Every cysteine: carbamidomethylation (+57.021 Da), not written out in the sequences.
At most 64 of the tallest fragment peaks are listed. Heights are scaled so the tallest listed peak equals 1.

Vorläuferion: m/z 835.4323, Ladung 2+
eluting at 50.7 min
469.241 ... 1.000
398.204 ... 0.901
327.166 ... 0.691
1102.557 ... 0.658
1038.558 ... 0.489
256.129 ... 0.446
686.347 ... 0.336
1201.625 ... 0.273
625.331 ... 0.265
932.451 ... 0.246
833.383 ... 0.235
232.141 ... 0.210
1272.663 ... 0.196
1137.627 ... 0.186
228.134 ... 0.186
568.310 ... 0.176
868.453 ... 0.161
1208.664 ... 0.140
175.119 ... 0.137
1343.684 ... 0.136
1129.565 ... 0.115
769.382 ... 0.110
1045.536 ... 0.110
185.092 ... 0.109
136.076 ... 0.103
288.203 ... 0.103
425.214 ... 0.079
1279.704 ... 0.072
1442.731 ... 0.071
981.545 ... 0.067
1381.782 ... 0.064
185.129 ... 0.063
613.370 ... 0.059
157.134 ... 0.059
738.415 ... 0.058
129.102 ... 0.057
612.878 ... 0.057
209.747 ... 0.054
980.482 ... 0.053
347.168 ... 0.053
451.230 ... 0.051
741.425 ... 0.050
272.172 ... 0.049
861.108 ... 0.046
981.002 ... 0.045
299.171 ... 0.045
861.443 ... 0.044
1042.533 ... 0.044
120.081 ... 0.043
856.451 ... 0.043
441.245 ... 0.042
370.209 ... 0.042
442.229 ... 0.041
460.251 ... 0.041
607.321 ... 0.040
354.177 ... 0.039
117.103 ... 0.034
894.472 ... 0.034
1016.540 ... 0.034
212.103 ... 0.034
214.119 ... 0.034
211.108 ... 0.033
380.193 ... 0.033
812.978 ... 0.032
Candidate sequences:
* VQVDVSWDQPDLIR (90%)
PTMs: none
Error: +1.7 ppm
Cleavages seen: 9 of 13
Protein: LysR family transcriptional regulator (H16_B2469, Q0JYC3)
Protein's organism: Cupriavidus necator
Precursor neutral mass: 1668.850 Da
Order taken from the database: V1-Q2, V3-D4, P10-L12
Peak annotations: 175.119: y1 | 288.203: y2 | 613.370: y5 | 741.425: y6 | 856.451: y7 | 1042.533: y8 | 1129.565: y9 | 1442.731: y12 | 228.134: b2 | 442.229: b4 | 211.108: b2-NH3

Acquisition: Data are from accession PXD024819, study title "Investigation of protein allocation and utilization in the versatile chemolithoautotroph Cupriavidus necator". Organism: Cupriavidus necator H16. Sample conditions: strain: H16 (DSM 428); genome: GCA_000009285.2; material: whole cells; setting: chemostat steady state; medium: minimal medium, ammonium limitation (fructose carbon source); dilution rate: 0.25 per hour. Enzyme used for proteolysis: trypsin. Instrument = Q Exactive HF; fragmentation = HCD.